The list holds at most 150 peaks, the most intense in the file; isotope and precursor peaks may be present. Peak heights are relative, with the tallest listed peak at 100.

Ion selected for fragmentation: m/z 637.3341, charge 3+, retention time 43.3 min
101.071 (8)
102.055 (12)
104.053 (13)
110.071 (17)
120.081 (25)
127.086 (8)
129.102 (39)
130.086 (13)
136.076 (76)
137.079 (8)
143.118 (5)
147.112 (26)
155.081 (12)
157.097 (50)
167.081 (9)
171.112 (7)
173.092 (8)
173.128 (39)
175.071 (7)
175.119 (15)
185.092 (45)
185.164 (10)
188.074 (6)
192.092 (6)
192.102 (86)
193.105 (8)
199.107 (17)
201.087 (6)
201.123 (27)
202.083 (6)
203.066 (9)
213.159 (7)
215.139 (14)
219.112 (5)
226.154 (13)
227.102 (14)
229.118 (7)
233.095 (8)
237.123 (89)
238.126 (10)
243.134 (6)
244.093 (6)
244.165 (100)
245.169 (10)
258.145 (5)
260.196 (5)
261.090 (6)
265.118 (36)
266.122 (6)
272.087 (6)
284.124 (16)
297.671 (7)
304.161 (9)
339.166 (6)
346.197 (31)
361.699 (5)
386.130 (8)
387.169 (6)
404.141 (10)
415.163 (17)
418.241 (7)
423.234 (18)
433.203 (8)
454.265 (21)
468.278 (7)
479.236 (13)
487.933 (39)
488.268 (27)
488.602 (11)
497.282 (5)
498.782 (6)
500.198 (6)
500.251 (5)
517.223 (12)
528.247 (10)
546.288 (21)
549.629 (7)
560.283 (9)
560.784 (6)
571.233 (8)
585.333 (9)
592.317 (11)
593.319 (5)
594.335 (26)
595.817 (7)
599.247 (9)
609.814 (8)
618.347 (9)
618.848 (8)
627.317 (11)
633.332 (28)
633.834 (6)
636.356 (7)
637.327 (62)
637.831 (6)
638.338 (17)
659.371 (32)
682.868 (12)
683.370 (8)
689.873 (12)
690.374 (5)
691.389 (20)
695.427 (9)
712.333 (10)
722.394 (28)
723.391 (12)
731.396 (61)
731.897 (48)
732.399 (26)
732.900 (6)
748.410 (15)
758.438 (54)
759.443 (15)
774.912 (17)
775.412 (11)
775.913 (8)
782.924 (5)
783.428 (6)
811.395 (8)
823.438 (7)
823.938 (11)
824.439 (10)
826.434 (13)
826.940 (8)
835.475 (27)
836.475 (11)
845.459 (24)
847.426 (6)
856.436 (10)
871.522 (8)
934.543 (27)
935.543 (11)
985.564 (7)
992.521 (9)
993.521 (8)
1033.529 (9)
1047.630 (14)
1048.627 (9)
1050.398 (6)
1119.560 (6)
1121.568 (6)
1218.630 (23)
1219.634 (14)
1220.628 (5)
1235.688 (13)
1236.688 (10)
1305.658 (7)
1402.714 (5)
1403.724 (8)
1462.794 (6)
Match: YTPSPEGMIVIHNQVPK
Confidence in the match: 99%
PTMs: none; Chemical formula: C86H136N22O25S; Calculated mass: 1908.9768 Da; Error: +1.9 ppm; Intensity explained: 46%; Cleavage: one end was not made by the enzyme; Stretches of unproven order: Y1-T2, G7-M8, N13-V15
Explained peaks: {"101.071": "immonium Q", "102.055": "immonium E", "104.053": "immonium M", "110.071": "immonium H", "129.102": "y1-H2O", "130.086": "y1-NH3", "136.076": "immonium Y", "137.079": "immonium Y iso1", "147.112": "y1", "226.154": "y2-H2O", "237.123": "a2", "238.126": "a2 iso1", "244.165": "y2", "245.169": "y2 iso1", "265.118": "b2", "266.122": "b2 iso1", "284.124": "int. PEG", "361.699": "y6 2+", "415.163": "int. PEGM", "418.241": "y7 2+", "454.265": "y4-NH3", "479.236": "int. HNQV", "528.247": "b5-H2O", "585.333": "y5", "599.247": "int. PSPEGM", "618.347": "y11 2+", "618.848": "y11 2+ iso1", "627.317": "int. PEGMIV", "637.327": "precursor 3+", "682.868": "y12 2+", "683.370": "y12 2+ iso1", "722.394": "y6", "723.391": "y6 iso1", "731.396": "y13 2+", "731.897": "y13 2+ iso1", "732.399": "y13 2+ iso2", "732.900": "y13 2+ iso3", "774.912": "y14 2+", "775.412": "y14 2+ iso1", "775.913": "y14 2+ iso2", "823.438": "y15 2+", "823.938": "y15 2+ iso1", "824.439": "y15 2+ iso2", "835.475": "y7", "836.475": "y7 iso1", "934.543": "y8", "935.543": "y8 iso1", "1047.630": "y9", "1048.627": "y9 iso1", "1235.688": "y11", "1236.688": "y11 iso1"}

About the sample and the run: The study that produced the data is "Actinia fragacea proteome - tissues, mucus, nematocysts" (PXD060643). Species of origin: Actinia fragacea. Experimental condition: extract: SDT buffer protein extract, trypsin digest. Digestion was done with trypsin. These spectra were measured on Q Exactive HF.